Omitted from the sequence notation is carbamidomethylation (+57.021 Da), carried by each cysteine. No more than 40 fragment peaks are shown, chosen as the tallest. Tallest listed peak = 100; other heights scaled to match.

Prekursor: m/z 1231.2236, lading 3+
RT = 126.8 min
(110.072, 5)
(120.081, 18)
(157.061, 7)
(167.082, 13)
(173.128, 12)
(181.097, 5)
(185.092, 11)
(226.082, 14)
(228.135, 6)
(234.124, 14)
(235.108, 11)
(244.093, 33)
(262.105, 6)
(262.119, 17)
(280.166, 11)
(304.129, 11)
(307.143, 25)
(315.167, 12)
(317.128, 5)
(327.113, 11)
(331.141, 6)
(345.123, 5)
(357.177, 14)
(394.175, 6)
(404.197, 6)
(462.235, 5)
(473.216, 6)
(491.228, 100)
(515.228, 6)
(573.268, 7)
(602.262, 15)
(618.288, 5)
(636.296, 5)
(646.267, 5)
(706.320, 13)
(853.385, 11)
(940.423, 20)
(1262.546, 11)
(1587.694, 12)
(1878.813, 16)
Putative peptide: SSSLNFSFPSLPTMGQMPGHSSDTSGLSFSQPSCK at M+1 [fairly confident, 90%]
Modifications: only the fixed ones | Explained intensity: 86% | Bond coverage: 11 of 34 | Protein match: Cyclin-T1 (CCNT1, O60563) | Taxon: Homo sapiens | Measured neutral mass: 3690.649 Da (M+1 peak)
Assigned peaks: imm H 110.072, imm F 120.081, b2-H2O+ 157.061, int PS-H2O 167.082, int PS 185.092, int LN 228.135, int NF-CO 234.124, int FS 235.108, b3-H2O+ 244.093, b3+ 262.105, int NF 262.119, y2+ 307.143, int SLN 315.167, int MGQ 317.128, int PSC-H2O 327.113, int PSC 345.123, b4-H2O+ 357.177, y3+ 394.175, int SLNF 462.235, y4-H2O+ 473.216, y4+ 491.228, int PTMGQ 515.228, y5-NH3+ 602.262, b6-H2O+ 618.288, b6+ 636.296, int PTMGQM 646.267, y6+ 706.320, y7+ 853.385, y8+ 940.423, y24++ 1262.546, y15+ 1587.694, y18+ 1878.813

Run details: Sampled organism(s): Homo sapiens. The spectra were recorded with HCD fragmentation.